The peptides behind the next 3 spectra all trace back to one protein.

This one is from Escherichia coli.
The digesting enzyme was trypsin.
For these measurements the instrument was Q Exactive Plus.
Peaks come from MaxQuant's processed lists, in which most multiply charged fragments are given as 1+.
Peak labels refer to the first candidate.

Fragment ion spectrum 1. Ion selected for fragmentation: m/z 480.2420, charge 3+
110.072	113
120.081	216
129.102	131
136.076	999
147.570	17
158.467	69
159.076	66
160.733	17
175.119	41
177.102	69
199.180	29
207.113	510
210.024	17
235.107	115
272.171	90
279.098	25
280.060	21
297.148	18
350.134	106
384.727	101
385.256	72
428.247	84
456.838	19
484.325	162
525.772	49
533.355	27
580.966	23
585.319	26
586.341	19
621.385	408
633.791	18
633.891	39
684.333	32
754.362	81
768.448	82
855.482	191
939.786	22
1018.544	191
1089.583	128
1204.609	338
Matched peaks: imm(Y) at 136.08; a(2) at 207.11; y(5) at 621.39; y(10) at 1204.61; imm(F) at 120.08; y(8) at 1018.54; y(7) at 855.48; y(4) at 484.33; y(9) at 1089.58; b(2) at 235.11; imm(H) at 110.07; b(3) at 350.13; y(6)^2 at 384.73; y(2) at 272.17; y(7)^2 at 428.25; y(6) at 768.45; y(3) at 385.26; y(1) at 175.12; y(11)^2 at 684.33; YD internal at 279.10
Top candidate: AYDAYSFHVLPR
Assignment confidence: 99%

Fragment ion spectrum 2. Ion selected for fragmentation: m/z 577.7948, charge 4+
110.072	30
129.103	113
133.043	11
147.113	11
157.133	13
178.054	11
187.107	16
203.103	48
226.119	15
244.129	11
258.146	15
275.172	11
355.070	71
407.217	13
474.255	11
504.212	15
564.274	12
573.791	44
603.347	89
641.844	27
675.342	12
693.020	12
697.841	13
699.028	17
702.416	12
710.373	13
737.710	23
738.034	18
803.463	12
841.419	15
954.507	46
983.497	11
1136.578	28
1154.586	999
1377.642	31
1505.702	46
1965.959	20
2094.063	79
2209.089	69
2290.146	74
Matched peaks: precursor^2 at 1154.59; y(1)-H2O at 129.10; y(5) at 603.35; y(18) at 2094.06; y(19) at 2209.09; b(13) at 1505.70; b(12) at 1377.64; imm(H) at 110.07; y(11)^2 at 641.84; y(17) at 1965.96; a(2) at 187.11; y(2)-NH3 at 258.15; y(12)^2 at 710.37; y(7) at 803.46; y(6) at 702.42; y(1) at 147.11; y(2) at 275.17; y(17)^2 at 983.50
Top candidate: VDKSQETTHFGFQTVAKEQK
Assignment confidence: 99%

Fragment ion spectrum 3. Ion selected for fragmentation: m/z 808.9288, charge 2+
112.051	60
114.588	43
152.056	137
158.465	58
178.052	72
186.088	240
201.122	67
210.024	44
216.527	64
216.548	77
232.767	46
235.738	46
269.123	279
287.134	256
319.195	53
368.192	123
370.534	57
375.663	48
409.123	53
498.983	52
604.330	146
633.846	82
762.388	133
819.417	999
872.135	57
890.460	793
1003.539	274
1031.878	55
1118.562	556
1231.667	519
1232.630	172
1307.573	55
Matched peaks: y(9) at 819.42; y(10) at 890.46; y(12) at 1118.56; y(13) at 1231.67; b(3)-H2O at 269.12; y(11) at 1003.54; b(3) at 287.13; b(2) at 186.09; y(6) at 604.33; y(8) at 762.39; b(4)-H2O at 368.19; y(2)-NH3 at 201.12; y(3) at 319.20
Top candidate: GQTVLDLAGGTGDLTAK
Assignment confidence: 99%

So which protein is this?
Ubiquinone/menaquinone biosynthesis C-methyltransferase UbiE (ubiE, P0A888).

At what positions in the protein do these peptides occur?
VDKSQETTHFGFQTVAKEQK (2-21), GQTVLDLAGGTGDLTAK (64-80), AYDAYSFHVLPR (182-193).

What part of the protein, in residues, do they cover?
Covered: 49 of 251 residues = 20%.